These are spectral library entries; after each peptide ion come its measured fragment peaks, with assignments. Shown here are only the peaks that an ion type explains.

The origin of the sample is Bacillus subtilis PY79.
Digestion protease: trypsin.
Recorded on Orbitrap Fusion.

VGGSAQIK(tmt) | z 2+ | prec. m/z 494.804
101.0713 = 61 Q immonium
157.0976 = 94 b2
200.1036 = 61 AQ internal
202.0830 = 52 GGS internal
214.1194 = 75 b3
230.1710 = 309 whole tag
273.1204 = 57 GGSA internal
283.1411 = 48 b4-H2O
376.2771 = 999 y1
489.3617 = 649 y2
599.4094 = 47 y3-H2O
600.3943 = 290 y3-NH3
617.4206 = 343 y3
688.4580 = 209 y4
775.4899 = 41 y5
832.5095 = 46 y6
889.5334 = 102 y7
Confidence in the match: 99%